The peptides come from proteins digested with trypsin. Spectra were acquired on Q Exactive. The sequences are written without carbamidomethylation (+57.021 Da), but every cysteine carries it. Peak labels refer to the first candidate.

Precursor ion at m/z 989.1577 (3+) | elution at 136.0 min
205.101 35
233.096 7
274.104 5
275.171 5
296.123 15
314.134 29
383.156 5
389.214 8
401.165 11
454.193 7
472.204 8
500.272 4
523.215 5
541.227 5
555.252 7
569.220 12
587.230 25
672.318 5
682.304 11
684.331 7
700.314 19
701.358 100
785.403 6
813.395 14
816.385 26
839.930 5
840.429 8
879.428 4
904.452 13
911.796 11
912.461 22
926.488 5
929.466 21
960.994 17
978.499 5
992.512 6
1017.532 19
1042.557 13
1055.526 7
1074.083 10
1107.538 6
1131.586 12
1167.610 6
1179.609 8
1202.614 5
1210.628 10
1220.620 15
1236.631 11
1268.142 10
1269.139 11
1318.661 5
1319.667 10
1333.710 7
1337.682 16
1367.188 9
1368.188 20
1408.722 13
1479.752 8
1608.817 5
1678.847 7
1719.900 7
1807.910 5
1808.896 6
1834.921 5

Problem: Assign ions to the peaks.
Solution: 275.171 y2+; 389.214 y3+; 701.358 y6+; 816.385 y7+; 929.466 y8+; 1042.557 y9+; 1179.609 y10+; 1236.631 y11+; 1337.682 y12+; 1408.722 y13+; 1479.752 y14+; 1678.847 y16+; 839.930 y16++; 1807.910 y17+; 904.452 y17++; 960.994 y18++; 1017.532 y19++; 1074.083 y20++; 1131.586 y21++; 1210.628 y23++; 1268.142 y24++; 1318.661 y25++; 1367.188 y26++; 911.796 y26+++; 233.096 b2+; 684.331 y6-NH3+; 1319.667 y12-H2O+; 205.101 a2+; 274.104 internal DSA; 296.123 internal PTD-H2O; 314.134 internal PTD; 401.165 internal PTDS; 472.204 internal PTDSA; 555.252 internal PTNNQ; 587.230 internal PTDSAD; 840.429 y16++ M+1

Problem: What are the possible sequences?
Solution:
- TMPTDSADLLLEAQAATGHIIDPTNNQK (confidence 99%)